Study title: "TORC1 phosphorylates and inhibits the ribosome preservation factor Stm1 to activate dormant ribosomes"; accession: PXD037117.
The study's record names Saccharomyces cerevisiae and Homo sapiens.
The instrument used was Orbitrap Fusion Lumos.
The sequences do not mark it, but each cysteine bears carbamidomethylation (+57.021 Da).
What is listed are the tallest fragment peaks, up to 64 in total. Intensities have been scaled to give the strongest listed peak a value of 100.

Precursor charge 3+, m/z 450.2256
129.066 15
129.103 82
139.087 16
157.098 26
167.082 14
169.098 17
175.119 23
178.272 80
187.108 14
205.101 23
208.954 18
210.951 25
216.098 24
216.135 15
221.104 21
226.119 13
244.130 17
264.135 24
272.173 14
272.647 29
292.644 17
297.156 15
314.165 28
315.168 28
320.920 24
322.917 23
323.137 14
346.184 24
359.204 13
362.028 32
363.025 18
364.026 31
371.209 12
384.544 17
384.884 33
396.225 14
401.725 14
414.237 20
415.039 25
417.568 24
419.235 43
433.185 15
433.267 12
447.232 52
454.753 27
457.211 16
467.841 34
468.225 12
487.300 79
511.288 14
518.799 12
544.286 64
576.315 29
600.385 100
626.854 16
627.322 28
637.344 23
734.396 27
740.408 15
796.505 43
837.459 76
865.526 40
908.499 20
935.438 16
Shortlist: {"VDKAPLT[Phospho]PTGNR": "99%"}
Intensity explained: 36%; Precursor neutral mass: 1347.655 Da
Fragment ions: 175.12 (y1) | 187.11 (a2) | 264.14 (y5-NH3^2) | 272.65 (y5^2) | 314.17 (y6-H3PO4^2) | 315.17 (DKA internal) | 346.18 (y3) | 396.23 (b4-H2O) | 414.24 (b4) | 417.57 (prec-H3PO4^3) | 419.24 (y8-H3PO4^2) | 447.23 (y4) | 454.75 (y9-H3PO4^2) | 468.23 (y8^2) | 511.29 (b5) | 518.80 (y10-H3PO4^2) | 544.29 (y5) | 576.32 (y11-H3PO4^2) | 627.32 (y6-H3PO4) | 740.41 (y7-H3PO4) | 837.46 (y8-H3PO4) | 908.50 (y9-H3PO4) | 935.44 (y8)